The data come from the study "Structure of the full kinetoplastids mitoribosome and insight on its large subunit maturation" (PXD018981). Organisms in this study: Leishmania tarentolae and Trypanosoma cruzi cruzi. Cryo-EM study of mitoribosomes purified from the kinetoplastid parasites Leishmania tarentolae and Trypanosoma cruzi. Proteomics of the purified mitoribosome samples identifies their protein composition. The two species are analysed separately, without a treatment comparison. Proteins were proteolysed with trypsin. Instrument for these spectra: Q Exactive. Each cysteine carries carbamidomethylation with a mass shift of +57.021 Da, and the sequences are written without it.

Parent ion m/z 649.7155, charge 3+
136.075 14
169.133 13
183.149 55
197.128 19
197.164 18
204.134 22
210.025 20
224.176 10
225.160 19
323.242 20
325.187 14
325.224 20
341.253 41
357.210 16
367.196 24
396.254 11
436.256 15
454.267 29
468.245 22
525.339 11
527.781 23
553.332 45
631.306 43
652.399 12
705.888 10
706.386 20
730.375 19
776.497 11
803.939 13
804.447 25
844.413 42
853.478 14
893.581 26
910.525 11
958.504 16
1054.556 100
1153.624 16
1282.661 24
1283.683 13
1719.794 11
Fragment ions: y2 = 204.134, y3 = 367.196, y4 = 468.245, y5 = 631.306, y6 = 730.375, y7 = 844.413, y9 = 1054.556, y9²⁺ = 527.781, y10 = 1153.624, y11 = 1282.661, y12²⁺ = 705.888, y14²⁺ = 803.939, y15²⁺ = 853.478, b3 = 341.253, b8 = 893.581, b2-H2O = 224.176, b2-NH3 = 225.160, b3-H2O = 323.242, b7-H2O = 776.497, int VP-CO = 169.133, int VP = 197.128, int PLN = 325.187, int PVK = 325.224, int VKE = 357.210, int PVKE = 454.267, int PVKEV = 553.332, immonium Y = 136.075, y14²⁺ 13C = 804.447
Rank 1: KLVPVKEVPLNVYTYGK
Match confidence: almost certain
Other possibilities: none
Formula: C93H151N21O24
Calculated monoisotopic mass: 1946.1241 Da
Mass error: +0.3 ppm
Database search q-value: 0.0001